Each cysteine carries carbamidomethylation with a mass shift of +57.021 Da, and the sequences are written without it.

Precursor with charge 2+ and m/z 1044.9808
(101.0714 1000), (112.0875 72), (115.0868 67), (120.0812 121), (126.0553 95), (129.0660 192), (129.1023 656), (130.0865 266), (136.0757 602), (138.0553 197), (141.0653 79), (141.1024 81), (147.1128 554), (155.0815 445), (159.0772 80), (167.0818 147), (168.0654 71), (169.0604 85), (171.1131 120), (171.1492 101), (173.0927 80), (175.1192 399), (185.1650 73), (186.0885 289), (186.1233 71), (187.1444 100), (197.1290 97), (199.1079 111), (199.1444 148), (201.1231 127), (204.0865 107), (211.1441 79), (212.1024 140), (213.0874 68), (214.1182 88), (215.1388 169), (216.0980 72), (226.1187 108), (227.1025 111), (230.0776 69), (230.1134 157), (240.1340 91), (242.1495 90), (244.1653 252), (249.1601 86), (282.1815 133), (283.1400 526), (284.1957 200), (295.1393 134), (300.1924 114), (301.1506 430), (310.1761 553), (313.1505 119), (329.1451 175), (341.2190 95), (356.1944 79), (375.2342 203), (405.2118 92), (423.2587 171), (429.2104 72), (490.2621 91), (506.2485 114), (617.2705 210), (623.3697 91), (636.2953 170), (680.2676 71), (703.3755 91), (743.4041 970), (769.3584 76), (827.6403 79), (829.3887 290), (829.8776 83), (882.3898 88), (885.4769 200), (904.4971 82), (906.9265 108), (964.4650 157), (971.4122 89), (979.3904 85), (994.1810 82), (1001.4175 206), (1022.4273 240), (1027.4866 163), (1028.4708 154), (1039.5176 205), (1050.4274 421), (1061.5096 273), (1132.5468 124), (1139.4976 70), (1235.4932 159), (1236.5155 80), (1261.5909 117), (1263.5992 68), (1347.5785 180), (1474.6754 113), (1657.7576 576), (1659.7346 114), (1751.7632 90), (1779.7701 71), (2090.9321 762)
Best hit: ATQMPEGGQGAPPMYQLYK with a sodium ion in place of a proton (+21.982 Da) (unlocalised)
Estimated probability: 90%
From protein: DNA-dependent protein kinase catalytic subunit (PRKDC, P78527); Residues: 945-963; Species: Homo sapiens
Ion assignments: 147.1128 [y1], 310.1761 [y2], 423.2587 [y3], 1039.5176 [y8], 1657.7576 [y15], 829.3887 [y15++], 173.0927 [b2], 301.1506 [b3], 680.2676 [b6], 979.3904 [b10], 1050.4274 [b11], 1779.7701 [b17], 129.1023 [y1-H2O], 130.0865 [y1-NH3], 155.0815 [b2-H2O], 283.1400 [b3-H2O], 1022.4273 [a11], 226.1187 [int. GAP], 405.2118 [int. YQL], 617.2705 [int. PPMYQ], 101.0714 [immonium Q], 136.0757 [immonium Y]

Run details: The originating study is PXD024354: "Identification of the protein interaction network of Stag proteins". Source organism: Homo sapiens. Sample details: strain: HCT116 RAD21-mAID-mClover OsTIR1; material: chromatin-bound protein immunoprecipitate. enzyme=trypsin. The spectra were recorded on Q Exactive. Fragments with a clear isotope pattern were recalculated as singly charged ions.